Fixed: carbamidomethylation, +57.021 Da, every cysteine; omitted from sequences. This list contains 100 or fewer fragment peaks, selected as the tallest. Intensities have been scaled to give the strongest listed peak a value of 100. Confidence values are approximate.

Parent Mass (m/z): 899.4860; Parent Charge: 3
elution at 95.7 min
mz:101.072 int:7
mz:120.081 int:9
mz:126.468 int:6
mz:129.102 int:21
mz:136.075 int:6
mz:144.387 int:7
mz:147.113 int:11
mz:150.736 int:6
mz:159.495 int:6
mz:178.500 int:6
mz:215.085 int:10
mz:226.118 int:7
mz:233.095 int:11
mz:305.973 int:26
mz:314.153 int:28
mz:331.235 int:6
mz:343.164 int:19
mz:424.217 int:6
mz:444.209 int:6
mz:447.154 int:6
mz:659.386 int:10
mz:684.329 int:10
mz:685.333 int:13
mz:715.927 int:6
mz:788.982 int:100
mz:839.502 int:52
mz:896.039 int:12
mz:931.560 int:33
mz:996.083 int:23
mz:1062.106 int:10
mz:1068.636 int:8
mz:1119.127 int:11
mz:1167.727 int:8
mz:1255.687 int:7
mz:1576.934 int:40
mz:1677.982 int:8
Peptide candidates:
  MTVQDMEAITPQALVNIRPVSAAIK, 90%
Precursor error: -1.5 ppm | Bond coverage: 11 of 24 | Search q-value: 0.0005 | Protein match: DNA-directed RNA polymerase subunit beta (rpoB, Q18CF1) | Taxon: Clostridioides difficile | Neutral mass: 2695.436 Da
Marked peaks: 788.982 (y15^2); 839.502 (y16^2); 1576.934 (y15); 931.560 (y18^2); 314.153 (b3-18); 996.083 (y19^2); 129.102 (y1-18); 896.039 (y17^2); 147.113 (y1); 233.095 (b2); 1119.127 (y21^2); 215.085 (b2-18); 1068.636 (y10); 1677.982 (y16); 1167.727 (y11); 101.072 (Q immonium); 226.118 (internal-PQ); 331.235 (y3); 444.209 (internal-TVQD); 447.154 (internal-DMEA)

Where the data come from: Sampled organism(s): Clostridioides difficile 630. Sample conditions: strain: 630; material: spores; extract: total spore proteins, urea 8 M. Protein digestion was performed with trypsin. Fragment spectra were generated by HCD and measured on Q Exactive HF.